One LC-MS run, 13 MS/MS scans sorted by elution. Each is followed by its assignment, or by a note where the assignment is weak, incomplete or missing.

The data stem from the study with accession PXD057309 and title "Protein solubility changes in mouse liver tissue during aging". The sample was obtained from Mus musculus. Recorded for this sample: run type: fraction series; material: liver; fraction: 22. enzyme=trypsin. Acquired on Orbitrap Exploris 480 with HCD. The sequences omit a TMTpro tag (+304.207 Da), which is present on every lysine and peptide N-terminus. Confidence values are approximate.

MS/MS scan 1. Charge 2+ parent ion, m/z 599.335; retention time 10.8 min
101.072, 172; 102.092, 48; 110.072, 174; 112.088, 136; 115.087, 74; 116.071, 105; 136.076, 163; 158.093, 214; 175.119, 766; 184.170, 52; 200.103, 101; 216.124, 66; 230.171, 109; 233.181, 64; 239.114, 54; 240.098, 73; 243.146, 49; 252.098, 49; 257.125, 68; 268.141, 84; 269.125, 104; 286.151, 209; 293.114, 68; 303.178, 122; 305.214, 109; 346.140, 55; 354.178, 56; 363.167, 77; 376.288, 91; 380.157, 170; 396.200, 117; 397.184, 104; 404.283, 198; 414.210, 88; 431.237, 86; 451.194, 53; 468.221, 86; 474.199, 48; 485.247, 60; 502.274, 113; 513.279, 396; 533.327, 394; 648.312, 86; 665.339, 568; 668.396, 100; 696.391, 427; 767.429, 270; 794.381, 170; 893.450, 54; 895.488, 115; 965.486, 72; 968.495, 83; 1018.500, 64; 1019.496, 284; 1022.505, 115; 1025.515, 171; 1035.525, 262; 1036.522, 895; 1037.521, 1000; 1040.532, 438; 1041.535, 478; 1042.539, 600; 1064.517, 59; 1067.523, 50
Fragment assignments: 175.12 -> y1+, 303.18 -> y2+, 431.24 -> y3+, 502.27 -> y4+, 665.34 -> y5+, 794.38 -> y6+, 404.28 -> b1+, 533.33 -> b2+, 696.39 -> b3+, 767.43 -> b4+, 895.49 -> b5+, 158.09 -> y1-NH3+, 286.15 -> y2-NH3+, 414.21 -> y3-NH3+, 485.25 -> y4-NH3+, 648.31 -> y5-NH3+, 376.29 -> a1+, 668.40 -> a3+, 363.17 -> YAQ internal, 101.07 -> immonium Q, 112.09 -> immonium R-NH3, 136.08 -> immonium Y, 305.21 -> intact tag
Best candidate: VEYAQQR (prob. 99%)
Taxon: Mus musculus

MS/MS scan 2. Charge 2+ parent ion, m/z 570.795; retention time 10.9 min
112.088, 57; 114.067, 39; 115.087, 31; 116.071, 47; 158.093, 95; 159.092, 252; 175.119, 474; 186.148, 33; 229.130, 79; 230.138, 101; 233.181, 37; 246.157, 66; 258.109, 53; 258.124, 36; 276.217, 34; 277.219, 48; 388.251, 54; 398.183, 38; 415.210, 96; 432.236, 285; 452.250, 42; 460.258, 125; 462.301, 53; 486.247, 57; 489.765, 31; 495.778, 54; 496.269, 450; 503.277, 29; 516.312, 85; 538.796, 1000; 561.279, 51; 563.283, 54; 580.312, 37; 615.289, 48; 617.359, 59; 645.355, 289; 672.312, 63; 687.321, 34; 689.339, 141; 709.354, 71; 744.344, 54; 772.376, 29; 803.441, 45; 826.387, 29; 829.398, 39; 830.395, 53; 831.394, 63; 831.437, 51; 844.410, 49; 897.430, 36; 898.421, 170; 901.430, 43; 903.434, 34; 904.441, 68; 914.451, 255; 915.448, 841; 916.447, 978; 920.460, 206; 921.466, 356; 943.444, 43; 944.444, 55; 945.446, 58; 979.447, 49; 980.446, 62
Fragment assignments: 175.12 -> y1+, 246.16 -> y2+, 561.28 -> y5+, 689.34 -> y7+, 452.25 -> b1+, 580.31 -> b3+, 158.09 -> y1-NH3+, 229.13 -> y2-NH3+, 672.31 -> y7-NH3+, 516.31 -> b3-CH4SO+, 831.44 -> b6-CH4SO+, 538.80 -> precursor-CH4SO++, 112.09 -> immonium R-NH3
Best candidate: M(ox)AGAM(ox)PAR (prob. 90%)
Taxon: Mus musculus

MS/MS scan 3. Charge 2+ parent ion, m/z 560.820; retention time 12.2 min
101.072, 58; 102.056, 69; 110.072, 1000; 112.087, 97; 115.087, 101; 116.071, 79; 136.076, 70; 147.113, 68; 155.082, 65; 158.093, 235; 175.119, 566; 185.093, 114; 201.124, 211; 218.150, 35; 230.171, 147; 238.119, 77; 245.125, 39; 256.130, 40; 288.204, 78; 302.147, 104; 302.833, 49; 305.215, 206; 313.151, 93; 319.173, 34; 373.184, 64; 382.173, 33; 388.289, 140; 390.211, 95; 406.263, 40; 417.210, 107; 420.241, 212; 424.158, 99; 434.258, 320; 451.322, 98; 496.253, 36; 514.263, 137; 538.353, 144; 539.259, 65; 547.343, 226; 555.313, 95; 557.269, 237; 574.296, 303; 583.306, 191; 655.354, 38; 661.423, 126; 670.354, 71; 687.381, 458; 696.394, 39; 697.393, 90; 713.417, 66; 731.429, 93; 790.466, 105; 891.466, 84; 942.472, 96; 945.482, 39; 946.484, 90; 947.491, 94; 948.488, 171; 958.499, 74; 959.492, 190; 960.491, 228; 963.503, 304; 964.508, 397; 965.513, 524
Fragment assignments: 175.12 -> y1+, 319.17 -> y3+, 390.21 -> y4+, 574.30 -> y6+, 687.38 -> y7+, 434.26 -> b1+, 547.34 -> b2+, 731.43 -> b4+, 158.09 -> y1-NH3+, 245.13 -> y2-NH3+, 302.15 -> y3-NH3+, 373.18 -> y4-NH3+, 557.27 -> y6-NH3+, 670.35 -> y7-NH3+, 713.42 -> b4-H2O+, 406.26 -> a1+, 238.12 -> PSA-H2O internal, 256.13 -> PSA internal, 313.15 -> PSAG internal, 102.06 -> immonium E, 112.09 -> immonium R-NH3, 305.22 -> intact tag
Best candidate: ELPSAGSR (prob. 99%)
Taxon: Mus musculus

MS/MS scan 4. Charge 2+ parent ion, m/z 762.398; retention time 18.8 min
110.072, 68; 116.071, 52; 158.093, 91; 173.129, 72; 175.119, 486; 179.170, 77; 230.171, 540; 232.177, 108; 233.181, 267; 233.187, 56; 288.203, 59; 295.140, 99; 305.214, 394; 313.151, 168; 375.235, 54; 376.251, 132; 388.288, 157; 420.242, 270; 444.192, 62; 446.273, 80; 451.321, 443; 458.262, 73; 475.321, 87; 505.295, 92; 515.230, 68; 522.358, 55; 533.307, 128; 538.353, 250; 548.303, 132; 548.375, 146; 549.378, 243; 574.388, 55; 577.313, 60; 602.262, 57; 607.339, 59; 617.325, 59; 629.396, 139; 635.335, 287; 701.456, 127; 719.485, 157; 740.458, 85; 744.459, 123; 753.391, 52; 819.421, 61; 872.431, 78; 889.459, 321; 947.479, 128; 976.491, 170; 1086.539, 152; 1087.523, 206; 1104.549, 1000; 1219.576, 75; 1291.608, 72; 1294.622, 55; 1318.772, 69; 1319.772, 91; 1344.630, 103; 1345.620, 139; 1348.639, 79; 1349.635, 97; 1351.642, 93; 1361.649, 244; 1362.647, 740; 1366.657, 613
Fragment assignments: 175.12 -> y1+, 288.20 -> y2+, 375.24 -> y3+, 446.27 -> y4+, 577.31 -> y5+, 889.46 -> y8+, 976.49 -> y9+, 1104.55 -> y10+, 420.24 -> b1+, 548.30 -> b2+, 635.34 -> b3+, 819.42 -> b5+, 947.48 -> b6+, 158.09 -> y1-NH3+, 872.43 -> y8-NH3+, 1086.54 -> y10-H2O+, 1087.52 -> y10-NH3+, 617.33 -> b3-H2O+, 607.34 -> a3+, 753.39 -> precursor-H2O++, 295.14 -> QSP-H2O internal, 313.15 -> QSP internal, 444.19 -> PSQM internal, 515.23 -> PSQMA internal, 602.26 -> PSQMAS internal, 305.21 -> intact tag
Best candidate: DQSPSQMASLR (prob. 99%)
Taxon: Mus musculus

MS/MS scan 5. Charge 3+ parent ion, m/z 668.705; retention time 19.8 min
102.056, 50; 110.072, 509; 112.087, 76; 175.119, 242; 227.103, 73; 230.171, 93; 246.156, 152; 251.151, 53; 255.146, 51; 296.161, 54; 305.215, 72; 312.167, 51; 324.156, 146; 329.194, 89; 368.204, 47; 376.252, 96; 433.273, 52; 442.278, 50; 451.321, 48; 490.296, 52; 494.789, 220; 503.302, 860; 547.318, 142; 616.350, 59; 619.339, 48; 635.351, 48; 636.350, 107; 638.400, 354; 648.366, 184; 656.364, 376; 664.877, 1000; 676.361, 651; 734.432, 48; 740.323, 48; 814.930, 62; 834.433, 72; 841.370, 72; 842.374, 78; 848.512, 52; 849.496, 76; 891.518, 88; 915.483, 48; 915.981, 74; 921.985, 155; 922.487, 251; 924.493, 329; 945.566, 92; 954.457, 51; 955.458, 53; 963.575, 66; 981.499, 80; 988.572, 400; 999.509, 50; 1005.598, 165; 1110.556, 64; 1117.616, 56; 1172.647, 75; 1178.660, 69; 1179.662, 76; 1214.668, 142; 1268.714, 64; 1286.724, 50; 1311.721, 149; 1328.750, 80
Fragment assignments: 175.12 -> y1+, 329.19 -> y3+, 442.28 -> y4+, 638.40 -> y6+, 1005.60 -> y10+, 503.30 -> y10++, 616.35 -> y12++, 1328.75 -> y13+, 664.88 -> y13++, 814.93 -> y17++, 376.25 -> b1+, 433.27 -> b2+, 490.30 -> b3+, 547.32 -> b4+, 676.36 -> b5+, 999.51 -> b8+, 255.15 -> y2-NH3+, 312.17 -> y3-NH3+, 891.52 -> y9-NH3+, 988.57 -> y10-NH3+, 494.79 -> y10-NH3++, 1117.62 -> y11-NH3+, 1214.67 -> y12-NH3+, 1311.72 -> y13-NH3+, 656.36 -> y13-NH3++, 981.50 -> b8-H2O+, 648.37 -> a5+, 227.10 -> EP internal, 324.16 -> EPP internal, 368.20 -> PGGR internal, 102.06 -> immonium E, 112.09 -> immonium R-NH3, 305.22 -> intact tag
Best candidate: AGGGEPPEPGGRPVLGPR (prob. 99%)
Taxon: Mus musculus

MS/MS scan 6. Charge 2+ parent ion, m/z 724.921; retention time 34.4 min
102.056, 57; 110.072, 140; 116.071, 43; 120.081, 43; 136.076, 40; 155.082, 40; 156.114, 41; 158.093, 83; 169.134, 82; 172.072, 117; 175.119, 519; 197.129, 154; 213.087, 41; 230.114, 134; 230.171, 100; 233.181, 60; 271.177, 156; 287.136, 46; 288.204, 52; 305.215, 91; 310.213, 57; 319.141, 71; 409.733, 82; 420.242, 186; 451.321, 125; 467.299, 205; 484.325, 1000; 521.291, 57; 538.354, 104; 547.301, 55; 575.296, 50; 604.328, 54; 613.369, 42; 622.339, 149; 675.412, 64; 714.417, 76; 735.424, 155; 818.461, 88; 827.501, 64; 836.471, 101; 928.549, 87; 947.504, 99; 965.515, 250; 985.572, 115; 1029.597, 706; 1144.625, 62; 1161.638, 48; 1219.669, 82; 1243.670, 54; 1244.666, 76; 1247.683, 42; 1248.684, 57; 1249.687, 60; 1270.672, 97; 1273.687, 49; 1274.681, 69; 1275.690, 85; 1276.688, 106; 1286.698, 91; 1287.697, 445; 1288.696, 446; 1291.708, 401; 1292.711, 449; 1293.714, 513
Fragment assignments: 175.12 -> y1+, 288.20 -> y2+, 484.33 -> y4+, 613.37 -> y5+, 714.42 -> y6+, 827.50 -> y7+, 928.55 -> y8+, 1029.60 -> y9+, 420.24 -> b1+, 521.29 -> b2+, 622.34 -> b3+, 735.42 -> b4+, 836.47 -> b5+, 965.52 -> b6+, 1161.64 -> b8+, 158.09 -> y1-NH3+, 271.18 -> y2-NH3+, 467.30 -> y4-NH3+, 604.33 -> b3-H2O+, 818.46 -> b5-H2O+, 947.50 -> b6-H2O+, 169.13 -> PV-CO internal, 197.13 -> PV internal, 310.21 -> PVI internal, 102.06 -> immonium E, 305.22 -> intact tag
Best candidate: DTTLTEPVIR (prob. 99%)
Taxon: Mus musculus

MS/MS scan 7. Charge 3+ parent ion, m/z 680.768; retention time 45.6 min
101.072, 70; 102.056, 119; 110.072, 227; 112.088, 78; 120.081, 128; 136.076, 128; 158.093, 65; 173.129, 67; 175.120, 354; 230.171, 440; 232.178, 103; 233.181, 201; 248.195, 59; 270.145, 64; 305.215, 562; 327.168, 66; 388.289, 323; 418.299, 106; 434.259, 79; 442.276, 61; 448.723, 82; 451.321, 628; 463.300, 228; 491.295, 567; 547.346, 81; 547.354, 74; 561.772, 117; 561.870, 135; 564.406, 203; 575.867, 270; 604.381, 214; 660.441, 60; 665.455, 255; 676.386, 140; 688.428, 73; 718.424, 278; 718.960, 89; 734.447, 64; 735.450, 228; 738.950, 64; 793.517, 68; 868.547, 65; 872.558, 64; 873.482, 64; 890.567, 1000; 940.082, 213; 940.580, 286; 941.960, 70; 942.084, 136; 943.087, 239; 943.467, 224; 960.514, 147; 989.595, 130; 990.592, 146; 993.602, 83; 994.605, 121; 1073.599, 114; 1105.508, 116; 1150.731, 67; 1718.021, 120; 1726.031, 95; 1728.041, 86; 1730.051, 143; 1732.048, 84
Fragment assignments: 451.32 -> y1+, 564.41 -> y2+, 665.46 -> y3+, 793.52 -> y4+, 890.57 -> y5+, 718.96 -> y7++, 491.30 -> b1+, 604.38 -> b2+, 718.42 -> b3+, 1150.73 -> b4+, 575.87 -> b4++, 688.43 -> b6++, 738.95 -> b7++, 872.56 -> y5-H2O+, 463.30 -> a1+, 327.17 -> PQT internal, 660.44 -> INK internal, 101.07 -> immonium Q, 305.22 -> intact tag
Best candidate: WINKPQTLK (prob. 99%)
Taxon: Mus musculus

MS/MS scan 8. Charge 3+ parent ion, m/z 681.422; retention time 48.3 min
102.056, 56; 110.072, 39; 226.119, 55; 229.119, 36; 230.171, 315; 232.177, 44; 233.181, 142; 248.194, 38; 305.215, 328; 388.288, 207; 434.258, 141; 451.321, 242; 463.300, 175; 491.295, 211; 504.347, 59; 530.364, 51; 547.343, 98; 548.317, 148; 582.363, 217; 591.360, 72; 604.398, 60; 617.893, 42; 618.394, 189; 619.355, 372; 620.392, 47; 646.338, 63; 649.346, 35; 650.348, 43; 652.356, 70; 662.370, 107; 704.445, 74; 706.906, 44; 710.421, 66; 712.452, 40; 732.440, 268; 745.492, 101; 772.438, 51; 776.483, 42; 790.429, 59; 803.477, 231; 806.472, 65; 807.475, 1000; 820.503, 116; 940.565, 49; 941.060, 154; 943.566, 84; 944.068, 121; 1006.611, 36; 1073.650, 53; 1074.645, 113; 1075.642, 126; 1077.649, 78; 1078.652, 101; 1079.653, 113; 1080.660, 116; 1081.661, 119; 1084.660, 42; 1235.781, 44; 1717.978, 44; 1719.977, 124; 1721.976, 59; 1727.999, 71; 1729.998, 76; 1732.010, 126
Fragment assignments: 451.32 -> y1+, 582.36 -> y2+, 710.42 -> y3+, 807.48 -> y4+, 620.39 -> y5++, 712.45 -> y7++, 776.48 -> y9++, 491.30 -> b1+, 548.32 -> b2+, 619.36 -> b3+, 732.44 -> b4+, 803.48 -> b5+, 1235.78 -> b6+, 618.39 -> b6++, 463.30 -> a1+, 591.36 -> a3+, 704.45 -> a4+, 226.12 -> PQ internal, 504.35 -> AK internal, 530.36 -> KP internal, 305.22 -> intact tag
Best candidate: WGAIAKPQMK (prob. 99%)
Taxon: Mus musculus

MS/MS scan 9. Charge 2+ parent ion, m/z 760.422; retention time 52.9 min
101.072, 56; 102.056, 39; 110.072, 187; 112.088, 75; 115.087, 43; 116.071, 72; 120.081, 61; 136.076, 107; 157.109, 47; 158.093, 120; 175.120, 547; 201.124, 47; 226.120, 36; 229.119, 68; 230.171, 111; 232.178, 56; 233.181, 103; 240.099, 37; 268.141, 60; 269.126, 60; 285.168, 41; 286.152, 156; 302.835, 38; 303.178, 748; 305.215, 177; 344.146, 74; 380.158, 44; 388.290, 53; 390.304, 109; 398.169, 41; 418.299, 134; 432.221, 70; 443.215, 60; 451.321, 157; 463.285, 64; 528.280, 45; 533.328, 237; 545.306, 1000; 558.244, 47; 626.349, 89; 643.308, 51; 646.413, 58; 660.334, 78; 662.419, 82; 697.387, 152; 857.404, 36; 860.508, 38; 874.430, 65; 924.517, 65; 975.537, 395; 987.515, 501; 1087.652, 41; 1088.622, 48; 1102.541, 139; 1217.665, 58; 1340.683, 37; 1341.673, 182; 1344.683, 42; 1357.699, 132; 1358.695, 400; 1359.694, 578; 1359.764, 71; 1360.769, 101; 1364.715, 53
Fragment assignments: 175.12 -> y1+, 303.18 -> y2+, 432.22 -> y3+, 545.31 -> y4+, 660.33 -> y5+, 874.43 -> y7+, 987.52 -> y8+, 1102.54 -> y9+, 418.30 -> b1+, 533.33 -> b2+, 646.41 -> b3+, 860.51 -> b5+, 975.54 -> b6+, 1088.62 -> b7+, 1217.67 -> b8+, 157.11 -> y1-H2O+, 158.09 -> y1-NH3+, 285.17 -> y2-H2O+, 286.15 -> y2-NH3+, 528.28 -> y4-NH3+, 643.31 -> y5-NH3+, 857.40 -> y7-NH3+, 390.30 -> a1+, 201.12 -> DL-CO internal, 229.12 -> DL internal, 344.15 -> DLD internal, 443.22 -> DLDV internal, 101.07 -> immonium Q, 102.06 -> immonium E, 112.09 -> immonium R-NH3, 305.22 -> intact tag
Best candidate: IDLDVDIEQR (prob. 99%)

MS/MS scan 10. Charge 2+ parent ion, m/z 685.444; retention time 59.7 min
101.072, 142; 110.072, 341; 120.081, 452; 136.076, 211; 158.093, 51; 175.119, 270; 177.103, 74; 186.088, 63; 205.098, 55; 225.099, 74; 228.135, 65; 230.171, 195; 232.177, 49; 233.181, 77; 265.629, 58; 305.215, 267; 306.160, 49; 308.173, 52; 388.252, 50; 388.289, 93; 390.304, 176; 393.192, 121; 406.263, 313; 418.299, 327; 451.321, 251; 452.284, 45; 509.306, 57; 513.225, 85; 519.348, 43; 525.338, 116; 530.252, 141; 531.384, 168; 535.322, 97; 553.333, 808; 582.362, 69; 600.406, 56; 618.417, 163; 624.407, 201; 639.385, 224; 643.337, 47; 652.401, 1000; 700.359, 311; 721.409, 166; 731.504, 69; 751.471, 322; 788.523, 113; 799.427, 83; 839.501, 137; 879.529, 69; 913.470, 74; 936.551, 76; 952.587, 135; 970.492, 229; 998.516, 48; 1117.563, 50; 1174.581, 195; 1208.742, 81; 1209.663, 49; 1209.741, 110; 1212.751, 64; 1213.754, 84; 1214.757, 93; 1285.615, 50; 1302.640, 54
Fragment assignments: 451.32 -> y1+, 582.36 -> y2+, 639.39 -> y3+, 839.50 -> y5+, 952.59 -> y6+, 418.30 -> b1+, 531.38 -> b2+, 618.42 -> b3+, 731.50 -> b4+, 788.52 -> b5+, 600.41 -> b3-H2O+, 390.30 -> a1+, 305.22 -> intact tag
Best candidate: LLSLGMK (prob. 50%); ILSLGMK (prob. 50%)
I/L variants: identical fragment masses.

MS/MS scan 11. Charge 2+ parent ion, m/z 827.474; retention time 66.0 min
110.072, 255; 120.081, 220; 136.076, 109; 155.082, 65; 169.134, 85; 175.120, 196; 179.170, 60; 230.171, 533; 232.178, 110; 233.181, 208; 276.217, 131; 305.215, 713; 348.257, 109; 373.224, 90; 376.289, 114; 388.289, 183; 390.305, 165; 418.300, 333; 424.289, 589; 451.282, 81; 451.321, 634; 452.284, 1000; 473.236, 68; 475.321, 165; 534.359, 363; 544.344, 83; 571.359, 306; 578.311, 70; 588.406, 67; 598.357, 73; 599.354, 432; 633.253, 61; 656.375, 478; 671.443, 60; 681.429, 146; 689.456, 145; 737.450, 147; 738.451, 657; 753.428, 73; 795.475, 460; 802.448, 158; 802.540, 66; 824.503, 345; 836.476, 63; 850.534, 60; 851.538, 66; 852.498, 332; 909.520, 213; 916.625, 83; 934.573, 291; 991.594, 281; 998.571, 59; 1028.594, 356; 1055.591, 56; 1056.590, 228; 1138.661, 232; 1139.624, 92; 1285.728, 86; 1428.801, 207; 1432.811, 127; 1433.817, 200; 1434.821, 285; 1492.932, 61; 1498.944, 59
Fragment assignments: 451.32 -> y1+, 598.36 -> y2+, 802.45 -> y4+, 998.57 -> y6+, 1055.59 -> y7+, 452.28 -> b1+, 599.35 -> b2+, 656.38 -> b3+, 753.43 -> b4+, 852.50 -> b5+, 909.52 -> b6+, 1056.59 -> b7+, 534.36 -> y2-CH4SO+, 681.43 -> y3-CH4SO+, 738.45 -> y4-CH4SO+, 934.57 -> y6-CH4SO+, 991.59 -> y7-CH4SO+, 1138.66 -> y8-CH4SO+, 1139.62 -> b8-CH4SO+, 424.29 -> a1+, 571.36 -> a2+, 824.50 -> a5+, 1028.59 -> a7+, 795.48 -> precursor-CH4SO++, 120.08 -> immonium F, 305.22 -> intact tag
Best candidate: FFGPVGFM(ox)K (prob. 99%)
Taxon: Mus musculus

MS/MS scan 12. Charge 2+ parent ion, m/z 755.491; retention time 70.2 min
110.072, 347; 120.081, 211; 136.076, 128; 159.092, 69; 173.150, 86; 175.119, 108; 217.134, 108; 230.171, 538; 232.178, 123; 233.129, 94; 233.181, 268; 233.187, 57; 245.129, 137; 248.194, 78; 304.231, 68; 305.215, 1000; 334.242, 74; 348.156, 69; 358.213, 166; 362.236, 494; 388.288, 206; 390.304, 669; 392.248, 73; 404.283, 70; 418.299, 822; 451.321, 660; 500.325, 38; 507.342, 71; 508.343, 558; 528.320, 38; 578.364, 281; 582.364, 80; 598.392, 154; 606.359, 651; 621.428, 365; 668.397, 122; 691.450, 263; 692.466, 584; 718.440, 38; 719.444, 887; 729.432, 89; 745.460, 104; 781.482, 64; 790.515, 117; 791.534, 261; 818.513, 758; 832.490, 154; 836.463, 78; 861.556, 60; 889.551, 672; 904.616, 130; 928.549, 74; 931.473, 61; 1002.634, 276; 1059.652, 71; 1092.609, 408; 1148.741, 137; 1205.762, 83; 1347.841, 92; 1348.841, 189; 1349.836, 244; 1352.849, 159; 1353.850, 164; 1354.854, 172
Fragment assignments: 451.32 -> y1+, 508.34 -> y2+, 621.43 -> y3+, 692.47 -> y4+, 791.53 -> y5+, 904.62 -> y6+, 1148.74 -> y8+, 362.24 -> b1+, 606.36 -> b3+, 719.44 -> b4+, 818.51 -> b5+, 889.55 -> b6+, 1002.63 -> b7+, 1059.65 -> b8+, 334.24 -> a1+, 578.36 -> a3+, 691.45 -> a4+, 790.52 -> a5+, 861.56 -> a6+, 217.13 -> PF-CO internal, 245.13 -> PF internal, 358.21 -> PFL internal, 528.32 -> PFLVA internal, 120.08 -> immonium F, 305.22 -> intact tag
Best candidate: GPFLVALGK (prob. 99%)
Taxon: Mus musculus

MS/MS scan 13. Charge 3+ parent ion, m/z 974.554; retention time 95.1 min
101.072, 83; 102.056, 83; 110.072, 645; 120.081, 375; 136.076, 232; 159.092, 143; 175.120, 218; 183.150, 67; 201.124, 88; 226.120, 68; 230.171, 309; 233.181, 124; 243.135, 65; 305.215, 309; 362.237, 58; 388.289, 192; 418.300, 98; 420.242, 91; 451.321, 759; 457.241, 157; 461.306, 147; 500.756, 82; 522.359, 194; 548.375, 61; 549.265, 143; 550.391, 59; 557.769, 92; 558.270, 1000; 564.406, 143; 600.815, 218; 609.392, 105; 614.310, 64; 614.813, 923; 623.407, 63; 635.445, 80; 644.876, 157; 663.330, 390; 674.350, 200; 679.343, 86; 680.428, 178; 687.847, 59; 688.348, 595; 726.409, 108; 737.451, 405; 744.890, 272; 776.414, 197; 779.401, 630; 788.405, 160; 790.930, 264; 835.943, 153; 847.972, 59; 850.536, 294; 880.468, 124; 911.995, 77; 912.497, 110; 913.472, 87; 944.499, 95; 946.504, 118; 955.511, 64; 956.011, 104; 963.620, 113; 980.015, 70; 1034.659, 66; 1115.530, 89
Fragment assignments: 451.32 -> y1+, 522.36 -> y2+, 623.41 -> y3+, 680.43 -> y4+, 737.45 -> y5+, 850.54 -> y6+, 963.62 -> y7+, 1034.66 -> y8+, 420.24 -> b1+, 663.33 -> b4+, 776.41 -> b5+, 913.47 -> b6+, 457.24 -> b6++, 500.76 -> b7++, 1115.53 -> b8+, 558.27 -> b8++, 614.81 -> b9++, 688.35 -> b10++, 744.89 -> b11++, 788.41 -> b12++, 880.47 -> b14++, 944.50 -> b15++, 980.02 -> b16++, 549.27 -> b8-H2O++, 679.34 -> b10-H2O++, 779.40 -> b12-H2O++, 835.94 -> b13-H2O++, 201.12 -> IS internal, 101.07 -> immonium Q, 110.07 -> immonium H, 120.08 -> immonium F, 305.22 -> intact tag
Best candidate: DGADIHSDLFISIAQAILGGTAK (prob. 99%)
Taxon: Mus musculus